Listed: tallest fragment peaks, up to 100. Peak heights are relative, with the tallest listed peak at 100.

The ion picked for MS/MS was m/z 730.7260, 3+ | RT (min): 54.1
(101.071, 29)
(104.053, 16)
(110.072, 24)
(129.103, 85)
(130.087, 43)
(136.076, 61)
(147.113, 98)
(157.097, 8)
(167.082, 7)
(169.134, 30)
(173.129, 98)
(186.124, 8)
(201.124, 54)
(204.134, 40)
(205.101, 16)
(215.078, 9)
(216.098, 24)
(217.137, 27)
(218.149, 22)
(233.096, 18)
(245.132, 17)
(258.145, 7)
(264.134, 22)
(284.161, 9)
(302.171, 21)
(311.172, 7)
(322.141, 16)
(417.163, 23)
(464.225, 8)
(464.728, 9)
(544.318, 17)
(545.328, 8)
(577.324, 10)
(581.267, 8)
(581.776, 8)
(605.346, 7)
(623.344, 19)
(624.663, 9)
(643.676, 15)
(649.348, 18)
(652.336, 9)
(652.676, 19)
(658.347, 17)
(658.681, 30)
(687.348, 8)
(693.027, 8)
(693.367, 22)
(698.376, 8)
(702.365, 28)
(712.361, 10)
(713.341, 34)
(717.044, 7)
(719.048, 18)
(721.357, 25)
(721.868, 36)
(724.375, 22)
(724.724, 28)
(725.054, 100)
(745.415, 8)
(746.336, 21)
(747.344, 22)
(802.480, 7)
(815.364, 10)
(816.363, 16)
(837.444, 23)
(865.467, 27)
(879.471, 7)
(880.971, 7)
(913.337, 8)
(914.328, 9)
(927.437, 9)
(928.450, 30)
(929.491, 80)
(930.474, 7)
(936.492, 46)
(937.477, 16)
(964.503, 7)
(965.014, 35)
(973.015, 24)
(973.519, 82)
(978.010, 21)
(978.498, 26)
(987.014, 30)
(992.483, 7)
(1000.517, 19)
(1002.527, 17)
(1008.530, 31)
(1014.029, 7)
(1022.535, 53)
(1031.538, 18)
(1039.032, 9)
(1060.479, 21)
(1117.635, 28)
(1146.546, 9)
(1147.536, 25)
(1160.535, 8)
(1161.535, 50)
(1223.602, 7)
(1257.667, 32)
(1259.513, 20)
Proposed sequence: LMSEHGVRVQRFFVANTAK
Match probability: 90%
Lower-ranked matches: nothing close
Elemental formula: C97H156N30O26S
Calculated mass: 2189.1528 Da
Matched intensity: 41%
Bonds covered: 8 of 18
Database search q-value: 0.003
Precursor neutral mass: 2189.156 Da
Marked peaks: 101.071 Q immonium | 104.053 M immonium | 110.072 H immonium | 129.103 y1-H2O+ | 130.087 y1-NH3+ | 147.113 y1+ | 201.124 y2-NH3+ | 217.137 a2+ | 218.149 y2+ | 245.132 b2+ | 302.171 y6++ | 649.348 y17+++ | 693.027 y18+++ | 712.361 b12-NH3++ | 724.724 p-H2O+++ | 725.054 p-NH3+++ | 865.467 y15++ | 879.471 b15++ | 936.492 b16++ | 964.503 y17-H2O++ | 965.014 y17-NH3++ | 973.519 y17++ | 978.010 b17-H2O++ | 978.498 b17-NH3++ | 987.014 b17++ | 992.483 b9-NH3+ | 1014.029 b18-NH3++ | 1022.535 b18++ | 1039.032 y18++

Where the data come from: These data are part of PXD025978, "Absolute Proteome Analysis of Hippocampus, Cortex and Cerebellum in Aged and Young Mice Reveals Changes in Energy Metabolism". Taxonomy: Mus musculus. Sample conditions: strain: C57BL/10J; extract: SDS lysate, MED FASP LysC and trypsin digest. The proteins underwent trypsin digestion. Fragmentation was carried out by HCD, with Q Exactive HF as the instrument.